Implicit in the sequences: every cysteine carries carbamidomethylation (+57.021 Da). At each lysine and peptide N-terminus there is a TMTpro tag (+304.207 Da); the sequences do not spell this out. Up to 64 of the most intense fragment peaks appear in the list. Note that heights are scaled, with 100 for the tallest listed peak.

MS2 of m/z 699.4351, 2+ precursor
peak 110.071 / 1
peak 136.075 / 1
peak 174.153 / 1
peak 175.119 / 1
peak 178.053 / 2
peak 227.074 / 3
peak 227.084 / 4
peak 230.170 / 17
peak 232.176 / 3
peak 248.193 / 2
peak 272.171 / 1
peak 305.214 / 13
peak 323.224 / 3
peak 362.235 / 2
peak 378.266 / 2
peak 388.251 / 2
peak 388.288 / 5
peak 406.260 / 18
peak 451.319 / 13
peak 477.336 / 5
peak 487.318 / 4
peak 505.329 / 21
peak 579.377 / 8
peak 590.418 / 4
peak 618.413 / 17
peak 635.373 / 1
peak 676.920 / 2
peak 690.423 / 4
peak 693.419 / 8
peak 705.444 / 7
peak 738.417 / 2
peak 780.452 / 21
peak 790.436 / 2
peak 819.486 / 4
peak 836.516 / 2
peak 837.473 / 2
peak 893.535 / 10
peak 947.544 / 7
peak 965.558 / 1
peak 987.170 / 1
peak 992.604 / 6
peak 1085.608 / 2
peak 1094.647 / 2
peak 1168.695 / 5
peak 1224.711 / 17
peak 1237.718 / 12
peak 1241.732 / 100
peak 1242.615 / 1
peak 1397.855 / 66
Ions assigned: [(1397.855, "parent"), (780.452, "y4"), (505.329, "b2"), (406.260, "b1"), (618.413, "b3"), (451.319, "y1"), (305.214, "whole tag"), (893.535, "y5"), (579.377, "y2"), (693.419, "y3"), (947.544, "b6"), (705.444, "b4"), (992.604, "y6"), (477.336, "a2"), (819.486, "b5"), (487.318, "b2-H2O"), (590.418, "a3"), (690.423, "parent-H2O++"), (378.266, "a1")]
Peptide: TVISNQK
Chance of being right: 99%
Modifications: only the fixed ones
Elemental formula: C49[13C]14H110N12[15N]4O18
Calculated mass: 1396.8535 Da
Error: +1.5 ppm
Share of listed intensity explained: 54%
Cleavages seen: 6 of 6

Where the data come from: Enzyme used for proteolysis: trypsin. Measurements were performed with Orbitrap Exploris 480 as the instrument. Charge deconvolution was applied to those fragments whose charge was readable.